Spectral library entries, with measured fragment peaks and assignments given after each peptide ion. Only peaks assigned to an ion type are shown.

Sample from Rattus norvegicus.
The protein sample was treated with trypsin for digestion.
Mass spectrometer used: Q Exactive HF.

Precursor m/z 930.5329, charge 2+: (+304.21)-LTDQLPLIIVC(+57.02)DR
175.119 14 y1
305.215 8 intact tag
390.304 5 a1
418.299 12 b1
634.373 10 b3
662.330 3 y5
762.432 13 b4
875.515 17 b5
985.551 21 y8
1085.655 4 b7
1098.635 6 y9
1209.667 4 y10-NH3
1226.693 24 y10
1341.721 6 y11
1442.769 15 y12
1860.058 100 p
Estimated probability: 99%

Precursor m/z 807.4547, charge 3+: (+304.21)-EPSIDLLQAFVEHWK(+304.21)
110.071 31 imm(H)
120.081 19 imm(F)
159.092 33 imm(W)
280.167 25 int(PSI-H2O)
298.176 27 int(PSI)
305.215 13 intact tag
413.203 15 int(PSID)
434.257 44 b1
451.320 94 y1
618.341 16 b3
637.400 68 y2
774.459 63 y3
846.453 100 b5
903.501 29 y4
959.538 58 b6
1002.570 25 y5
1072.622 58 b7
1149.639 27 y6
1200.681 18 b8
1220.674 34 y7
1271.718 36 b9
1987.098 20 y14
Estimated probability: 99%